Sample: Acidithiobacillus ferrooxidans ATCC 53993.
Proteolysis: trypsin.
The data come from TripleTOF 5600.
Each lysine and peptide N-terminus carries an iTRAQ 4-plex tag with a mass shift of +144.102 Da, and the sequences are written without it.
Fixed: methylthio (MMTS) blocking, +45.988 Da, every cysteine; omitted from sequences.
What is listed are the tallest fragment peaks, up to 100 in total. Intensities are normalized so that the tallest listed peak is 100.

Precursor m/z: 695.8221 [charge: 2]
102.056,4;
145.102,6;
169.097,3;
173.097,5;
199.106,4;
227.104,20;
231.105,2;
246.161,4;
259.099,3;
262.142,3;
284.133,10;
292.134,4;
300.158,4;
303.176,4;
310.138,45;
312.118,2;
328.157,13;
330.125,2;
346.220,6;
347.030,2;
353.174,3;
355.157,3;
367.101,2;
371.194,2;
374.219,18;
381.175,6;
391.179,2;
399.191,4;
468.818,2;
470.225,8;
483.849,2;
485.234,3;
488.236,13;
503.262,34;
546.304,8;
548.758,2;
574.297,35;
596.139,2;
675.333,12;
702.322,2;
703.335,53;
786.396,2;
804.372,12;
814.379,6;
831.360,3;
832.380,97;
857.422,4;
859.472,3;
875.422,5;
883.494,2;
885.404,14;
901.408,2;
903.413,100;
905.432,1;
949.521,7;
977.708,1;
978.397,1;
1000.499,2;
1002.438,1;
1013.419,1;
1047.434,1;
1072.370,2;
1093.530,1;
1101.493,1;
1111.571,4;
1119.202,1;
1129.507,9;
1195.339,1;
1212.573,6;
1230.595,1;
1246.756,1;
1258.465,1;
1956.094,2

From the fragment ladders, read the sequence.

For precursor m/z 695.8221 and charge 2+: neutral mass 1389.630 Da.

Here is the y series, read from the C-terminus and starting from water plus a proton (19.018):
y? 262.142: +243.124 = a gap (could be R + S, in either order)
y? 391.179: +129.037 = E
y? 488.236: +97.057 = P
MH+ - last y ion: 902.40 = a gap (residues unknown)

Stepping through the b ions from the N-terminus, beginning from a proton (1.007):
b1 246.161: +245.154 = T with the terminal +144.10
b2 303.176: +57.015 = G
b3 374.219: +71.043 = A
b4 503.262: +129.043 = E
b5 574.297: +71.035 = A
b6 703.335: +129.038 = E
b7 832.380: +129.045 = E
b8 903.413: +71.033 = A
b10 1129.507: +226.094 = a gap (could be E + P, in either order)
What remains between the final b ion and the whole peptide (MH+, less water)? 243.12 = a gap (could be G + W, or R + S, in either order)

That gives TGAEAEEAPE<gap 243.124>; these steps do not settle the rest.

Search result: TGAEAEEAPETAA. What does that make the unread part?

Gap 243.124 -> TAA (243.122)
Total: 1389.638 Da calculated, 1389.630 Da from the precursor.

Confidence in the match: 0.99
Peak labels:
- y3, 262.142
- y4, 391.179
- y5, 488.236
- b1, 246.161
- b2, 303.176
- b3, 374.219
- b4, 503.262
- b5, 574.297
- b6, 703.335
- b7, 832.380
- b8, 903.413
- b10, 1129.507
- y5-H2O, 470.225
- b7-H2O, 814.379
- b8-H2O, 885.404
- b11-H2O, 1212.573
- a3, 346.220
- a5, 546.304
- a8, 875.422
- int AP, 169.097
- int PE-CO, 199.106
- int PE, 227.104
- immonium E, 102.056